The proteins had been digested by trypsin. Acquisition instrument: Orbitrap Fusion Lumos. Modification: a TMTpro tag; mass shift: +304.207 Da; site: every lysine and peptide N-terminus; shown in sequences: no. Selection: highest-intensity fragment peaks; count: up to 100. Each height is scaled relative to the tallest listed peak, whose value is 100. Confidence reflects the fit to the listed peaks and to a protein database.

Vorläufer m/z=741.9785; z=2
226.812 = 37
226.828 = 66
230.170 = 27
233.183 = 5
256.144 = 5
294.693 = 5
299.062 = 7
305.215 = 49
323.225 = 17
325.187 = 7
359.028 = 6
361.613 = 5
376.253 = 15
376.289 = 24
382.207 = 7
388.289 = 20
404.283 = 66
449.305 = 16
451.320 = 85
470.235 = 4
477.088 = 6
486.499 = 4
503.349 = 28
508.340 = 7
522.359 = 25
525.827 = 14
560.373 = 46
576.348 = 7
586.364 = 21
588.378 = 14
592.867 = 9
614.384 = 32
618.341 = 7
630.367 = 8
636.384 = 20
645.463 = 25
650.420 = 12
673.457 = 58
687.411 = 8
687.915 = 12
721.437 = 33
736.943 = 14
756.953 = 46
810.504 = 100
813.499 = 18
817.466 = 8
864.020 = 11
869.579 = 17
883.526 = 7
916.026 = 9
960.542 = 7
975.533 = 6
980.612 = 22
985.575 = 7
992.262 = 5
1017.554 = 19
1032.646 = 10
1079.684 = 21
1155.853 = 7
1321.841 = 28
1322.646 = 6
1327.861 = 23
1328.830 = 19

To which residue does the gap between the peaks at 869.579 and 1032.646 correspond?
Here the gap is 163.067, a match for tyrosine (Y) with its residue mass of 163.063.

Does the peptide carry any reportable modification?
Nope.

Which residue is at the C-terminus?
Lysine, K.

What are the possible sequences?
* VVGLPVYK (99%)

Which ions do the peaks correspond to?
- 305.215: whole tag
- 376.289: a1
- 404.283: b1
- 451.320: y1
- 503.349: b2
- 560.373: b3
- 614.384: y2
- 645.463: a4
- 673.457: b4
- 810.504: y4
- 869.579: b6
- 980.612: y6
- 1032.646: b7
- 1079.684: y7

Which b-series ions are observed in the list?
b1, b2, b3, b4, b6 and b7.

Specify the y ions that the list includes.
y1, y2, y4, y6 and y7.

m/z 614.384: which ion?
Ion y2 is the peak at m/z 614.384: the last 2 residues (YK), charge 1+.